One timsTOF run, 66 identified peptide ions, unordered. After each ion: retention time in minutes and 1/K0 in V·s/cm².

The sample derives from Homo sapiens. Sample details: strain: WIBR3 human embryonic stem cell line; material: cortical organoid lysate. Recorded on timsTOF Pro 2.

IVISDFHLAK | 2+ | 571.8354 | 45.3 min | 0.896
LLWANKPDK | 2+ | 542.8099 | 22.0 min | 0.866
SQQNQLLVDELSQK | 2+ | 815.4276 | 46.9 min | 1.016
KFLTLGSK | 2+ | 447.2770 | 21.2 min | 0.766
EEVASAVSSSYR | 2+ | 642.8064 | 23.8 min | 0.891
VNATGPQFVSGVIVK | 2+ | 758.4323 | 51.7 min | 0.991
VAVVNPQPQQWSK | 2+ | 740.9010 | 35.9 min | 0.956
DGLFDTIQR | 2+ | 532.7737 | 50.2 min | 0.816
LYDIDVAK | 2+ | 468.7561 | 36.1 min | 0.800
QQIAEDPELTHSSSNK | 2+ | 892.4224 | 17.7 min | 1.041
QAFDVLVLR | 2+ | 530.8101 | 59.2 min | 0.821
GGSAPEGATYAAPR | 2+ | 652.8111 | 16.6 min | 0.884
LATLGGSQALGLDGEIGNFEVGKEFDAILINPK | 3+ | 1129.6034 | 94.4 min | 1.070
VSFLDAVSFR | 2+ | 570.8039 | 66.1 min | 0.835
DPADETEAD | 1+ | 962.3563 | 11.1 min | 1.297
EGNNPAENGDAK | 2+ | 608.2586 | 3.1 min | 0.839
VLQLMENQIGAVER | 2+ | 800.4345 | 54.8 min | 1.006
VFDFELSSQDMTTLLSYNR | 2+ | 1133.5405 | 87.0 min | 1.186
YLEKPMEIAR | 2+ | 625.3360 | 28.2 min | 0.899
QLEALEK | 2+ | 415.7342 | 15.2 min | 0.733
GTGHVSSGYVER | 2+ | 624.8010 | 7.8 min | 0.885
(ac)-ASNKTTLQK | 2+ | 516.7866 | 7.0 min | 0.815
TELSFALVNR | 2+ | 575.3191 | 52.3 min | 0.868
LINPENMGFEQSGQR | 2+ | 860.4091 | 47.5 min | 1.028
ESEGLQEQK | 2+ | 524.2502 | 5.0 min | 0.795
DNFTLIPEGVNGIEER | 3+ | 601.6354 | 66.1 min | 0.857
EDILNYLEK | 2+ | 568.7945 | 58.3 min | 0.874
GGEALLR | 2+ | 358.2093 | 12.5 min | 0.720
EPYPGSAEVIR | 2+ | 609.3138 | 32.5 min | 0.878
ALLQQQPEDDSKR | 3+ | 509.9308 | 14.2 min | 0.760
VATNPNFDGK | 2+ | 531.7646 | 14.8 min | 0.818
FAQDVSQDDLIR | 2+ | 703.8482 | 42.2 min | 0.947
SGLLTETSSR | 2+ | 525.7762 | 18.9 min | 0.806
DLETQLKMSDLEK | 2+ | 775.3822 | 45.7 min | 0.974
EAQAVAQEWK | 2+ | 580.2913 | 21.7 min | 0.860
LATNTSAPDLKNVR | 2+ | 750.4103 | 25.0 min | 0.996
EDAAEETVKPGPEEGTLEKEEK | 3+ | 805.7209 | 25.3 min | 0.910
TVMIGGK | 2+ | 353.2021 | 11.3 min | 0.667
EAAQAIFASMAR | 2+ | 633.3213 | 51.0 min | 0.883
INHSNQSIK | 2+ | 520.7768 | 1.8 min | 0.819
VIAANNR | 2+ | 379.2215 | 3.3 min | 0.709
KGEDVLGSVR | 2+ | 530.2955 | 17.8 min | 0.842
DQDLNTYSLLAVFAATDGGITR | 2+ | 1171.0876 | 100.1 min | 1.222
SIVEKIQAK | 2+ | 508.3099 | 15.0 min | 0.825
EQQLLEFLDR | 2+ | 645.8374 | 63.8 min | 0.903
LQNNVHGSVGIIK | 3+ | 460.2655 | 22.7 min | 0.786
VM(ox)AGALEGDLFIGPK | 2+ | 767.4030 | 58.5 min | 0.992
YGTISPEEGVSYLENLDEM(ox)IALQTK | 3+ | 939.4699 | 101.8 min | 1.052
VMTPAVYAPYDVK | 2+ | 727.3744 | 50.3 min | 1.005
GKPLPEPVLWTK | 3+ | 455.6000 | 44.8 min | 0.698
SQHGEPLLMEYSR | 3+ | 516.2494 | 35.5 min | 0.765
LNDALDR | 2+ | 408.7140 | 12.5 min | 0.727
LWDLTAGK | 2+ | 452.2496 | 42.4 min | 0.755
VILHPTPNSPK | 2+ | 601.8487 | 14.7 min | 0.907
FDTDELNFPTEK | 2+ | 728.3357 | 52.7 min | 0.976
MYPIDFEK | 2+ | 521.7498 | 46.4 min | 0.843
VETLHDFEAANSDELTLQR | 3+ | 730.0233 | 52.6 min | 0.882
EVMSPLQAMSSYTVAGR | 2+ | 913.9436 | 65.1 min | 1.068
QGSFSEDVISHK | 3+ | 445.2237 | 22.8 min | 0.735
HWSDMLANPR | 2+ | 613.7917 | 36.7 min | 0.928
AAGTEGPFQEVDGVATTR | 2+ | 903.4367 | 47.3 min | 1.064
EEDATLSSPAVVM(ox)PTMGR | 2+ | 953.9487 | 47.5 min | 1.055
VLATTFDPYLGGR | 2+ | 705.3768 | 56.8 min | 0.946
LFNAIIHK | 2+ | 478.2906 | 31.8 min | 0.809
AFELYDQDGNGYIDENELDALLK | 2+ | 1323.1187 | 86.7 min | 1.274
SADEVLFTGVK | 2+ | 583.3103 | 45.2 min | 0.870